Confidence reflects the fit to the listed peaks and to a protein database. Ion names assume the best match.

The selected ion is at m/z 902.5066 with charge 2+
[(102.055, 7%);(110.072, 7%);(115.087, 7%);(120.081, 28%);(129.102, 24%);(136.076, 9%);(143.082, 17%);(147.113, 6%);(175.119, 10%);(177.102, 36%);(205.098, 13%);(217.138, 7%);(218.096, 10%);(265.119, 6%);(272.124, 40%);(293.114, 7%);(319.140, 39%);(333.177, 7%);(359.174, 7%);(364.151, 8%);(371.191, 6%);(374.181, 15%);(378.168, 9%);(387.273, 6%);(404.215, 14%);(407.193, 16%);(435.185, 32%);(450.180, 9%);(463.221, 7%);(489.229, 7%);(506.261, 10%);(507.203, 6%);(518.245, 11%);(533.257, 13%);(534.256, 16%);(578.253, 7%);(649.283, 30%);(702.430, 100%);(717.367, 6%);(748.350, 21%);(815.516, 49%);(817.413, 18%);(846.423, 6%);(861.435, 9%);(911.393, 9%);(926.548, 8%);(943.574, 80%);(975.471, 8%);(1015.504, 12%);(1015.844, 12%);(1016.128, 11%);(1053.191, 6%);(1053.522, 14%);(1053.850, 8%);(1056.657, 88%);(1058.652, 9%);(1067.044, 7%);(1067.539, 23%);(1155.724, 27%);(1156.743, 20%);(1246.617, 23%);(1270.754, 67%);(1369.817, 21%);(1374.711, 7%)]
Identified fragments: 175.119 = y1+ +R, 387.273 = y3+ +LV, 702.430 = y6+ +PAF, 815.516 = y7+ +I, 943.574 = y8+ +Q, 1056.657 = y9+ +L, 1155.724 = y10+ +V, 1270.754 = y11+ +D, 1369.817 = y12+ +V, 143.082 = b2+ +AA, 272.124 = b3+ +E, 435.185 = b4+ +Y, 534.256 = b5+ +V, 649.283 = b6+ +D, 748.350 = b7+ +V, 861.435 = b8+ +L, 926.548 = y8-NH3+, 115.087 = a2+, 407.193 = a4+, 506.261 = a5+, 265.119 = internal-EY-CO, 293.114 = internal-EY, 364.151 = internal-AEY, 378.168 = internal-YVD, 463.221 = internal-AEYV, 102.055 = imm. E, 120.081 = imm. F, 136.076 = imm. Y
Best hit: AAEYVDVLQIPAFLVR (confidence 99%)
PTMs: none
Molecular formula: C85H134N20O23
Calculated monoisotopic mass: 1802.9931 Da
Intensity explained: 62%
Backbone bonds with an ion: 11 of 15
Apparently also in the isolation window: GFNMIMDGELDHLPESAFNLKGTIEEAIEAGEK [z=4] - 147.113 = y1+, 205.098 = b2+, 319.140 = b3+, 333.177 = y3+, 404.215 = y4+, 450.180 = b4+, 533.257 = y5+, 846.423 = y8+, 1246.617 = y12+, 1374.711 = y13+

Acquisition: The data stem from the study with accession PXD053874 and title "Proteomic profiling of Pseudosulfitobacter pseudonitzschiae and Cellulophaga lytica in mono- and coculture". Organisms in this study: Cellulophaga lytica and Pseudosulfitobacter pseudonitzschiae. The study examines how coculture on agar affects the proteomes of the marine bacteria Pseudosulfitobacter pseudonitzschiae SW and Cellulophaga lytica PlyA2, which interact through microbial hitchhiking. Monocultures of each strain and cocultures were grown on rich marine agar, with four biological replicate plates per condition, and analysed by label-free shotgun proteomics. The protein sample was treated with trypsin for digestion. Tandem mass spectra were obtained on Orbitrap Exploris 480 by means of HCD fragmentation.